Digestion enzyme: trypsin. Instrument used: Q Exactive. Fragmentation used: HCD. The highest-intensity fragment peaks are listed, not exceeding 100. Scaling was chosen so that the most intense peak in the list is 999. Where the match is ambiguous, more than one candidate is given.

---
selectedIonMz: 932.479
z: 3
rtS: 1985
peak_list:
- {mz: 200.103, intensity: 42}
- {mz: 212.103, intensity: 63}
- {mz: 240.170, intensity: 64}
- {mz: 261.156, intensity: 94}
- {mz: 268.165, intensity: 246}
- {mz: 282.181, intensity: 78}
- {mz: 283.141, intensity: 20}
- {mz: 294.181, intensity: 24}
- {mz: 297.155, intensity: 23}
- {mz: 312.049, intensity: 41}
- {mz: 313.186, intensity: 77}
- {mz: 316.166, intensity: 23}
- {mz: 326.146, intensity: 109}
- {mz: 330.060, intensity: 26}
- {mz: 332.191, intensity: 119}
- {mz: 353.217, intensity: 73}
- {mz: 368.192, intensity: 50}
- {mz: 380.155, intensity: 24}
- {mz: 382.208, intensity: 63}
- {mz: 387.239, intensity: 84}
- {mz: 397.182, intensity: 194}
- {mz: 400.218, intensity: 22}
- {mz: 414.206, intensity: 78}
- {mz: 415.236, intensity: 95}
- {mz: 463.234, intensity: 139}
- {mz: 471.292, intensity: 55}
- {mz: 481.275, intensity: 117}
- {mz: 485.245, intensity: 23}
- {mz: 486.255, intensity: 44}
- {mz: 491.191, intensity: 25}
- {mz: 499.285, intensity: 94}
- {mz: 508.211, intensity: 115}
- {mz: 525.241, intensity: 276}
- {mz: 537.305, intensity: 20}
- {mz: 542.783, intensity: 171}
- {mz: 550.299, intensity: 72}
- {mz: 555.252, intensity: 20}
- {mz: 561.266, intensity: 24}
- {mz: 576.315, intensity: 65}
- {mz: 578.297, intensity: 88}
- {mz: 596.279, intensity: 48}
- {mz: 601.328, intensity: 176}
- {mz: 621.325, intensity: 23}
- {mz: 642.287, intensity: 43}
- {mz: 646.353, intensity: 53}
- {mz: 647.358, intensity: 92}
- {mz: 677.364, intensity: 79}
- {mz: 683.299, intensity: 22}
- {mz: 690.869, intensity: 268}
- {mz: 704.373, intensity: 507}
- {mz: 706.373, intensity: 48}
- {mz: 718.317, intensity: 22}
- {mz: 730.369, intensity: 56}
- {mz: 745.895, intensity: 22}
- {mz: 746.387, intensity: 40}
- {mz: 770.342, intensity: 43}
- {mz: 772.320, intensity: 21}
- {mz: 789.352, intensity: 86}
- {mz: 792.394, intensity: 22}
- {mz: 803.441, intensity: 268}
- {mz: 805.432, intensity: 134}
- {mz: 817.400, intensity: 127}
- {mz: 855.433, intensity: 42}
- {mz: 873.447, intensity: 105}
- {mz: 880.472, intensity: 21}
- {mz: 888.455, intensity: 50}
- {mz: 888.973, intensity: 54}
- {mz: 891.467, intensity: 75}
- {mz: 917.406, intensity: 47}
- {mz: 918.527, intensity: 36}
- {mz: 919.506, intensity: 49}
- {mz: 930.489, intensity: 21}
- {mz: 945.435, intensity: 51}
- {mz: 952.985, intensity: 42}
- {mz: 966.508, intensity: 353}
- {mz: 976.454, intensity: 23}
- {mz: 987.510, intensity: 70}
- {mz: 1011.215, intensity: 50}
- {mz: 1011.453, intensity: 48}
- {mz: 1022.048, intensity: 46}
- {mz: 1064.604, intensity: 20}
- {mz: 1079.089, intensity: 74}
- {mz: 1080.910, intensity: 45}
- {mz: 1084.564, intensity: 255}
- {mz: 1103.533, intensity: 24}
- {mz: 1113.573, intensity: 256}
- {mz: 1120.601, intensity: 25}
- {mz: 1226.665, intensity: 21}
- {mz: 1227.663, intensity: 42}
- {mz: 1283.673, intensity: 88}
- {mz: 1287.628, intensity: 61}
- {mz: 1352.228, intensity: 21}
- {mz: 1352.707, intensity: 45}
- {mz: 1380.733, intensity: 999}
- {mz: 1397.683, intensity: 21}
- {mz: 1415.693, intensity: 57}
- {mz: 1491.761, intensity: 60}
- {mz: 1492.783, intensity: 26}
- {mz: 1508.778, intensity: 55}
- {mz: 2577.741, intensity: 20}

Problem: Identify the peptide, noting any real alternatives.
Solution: IAQSVFSSAPNNAQPGLFYVGAIMAGGK [99%]

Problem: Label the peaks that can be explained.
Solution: 200.103 = int. AQ; 212.103 = int. PN; 261.156 = y3; 268.165 = int. PGL; 283.141 = int. APN; 297.155 = int. AQP; 313.186 = b3; 316.166 = int. AIM; 326.146 = int. PNN; 332.191 = y4; 382.208 = b4-H2O; 397.182 = int. APNN; 400.218 = b4; 415.236 = int. PGLF; 463.234 = y5; 471.292 = a5; 481.275 = b5-H2O; 499.285 = b5; 525.241 = int. PNNAQ; 576.315 = y6; 578.297 = int. PGLFY; 646.353 = b6; 647.358 = y7; 677.364 = int. PGLFYV; 690.869 = y14(2+); 704.373 = y8; 746.387 = y15-NH3(2+); 803.441 = y9; 873.447 = b9-H2O; 891.467 = b9; 952.985 = y19(2+); 966.508 = y10; 1113.573 = y11; 1226.665 = y12; 1283.673 = y13; 1287.628 = b13; 1380.733 = y14; 1397.683 = b14-H2O; 1415.693 = b14; 1491.761 = y15-NH3; 1508.778 = y15
Probable second peptide in the scan: TGVDLPPVTAAPSSDLNGLLRDAPIGLPGLSEPETVR, 4+, precursor 932.00. Ions: 486.255 = b5; 601.328 = y5; 730.369 = y6; 817.400 = y7; 880.472 = b9; 930.489 = y8; 987.510 = y9; 1084.564 = y10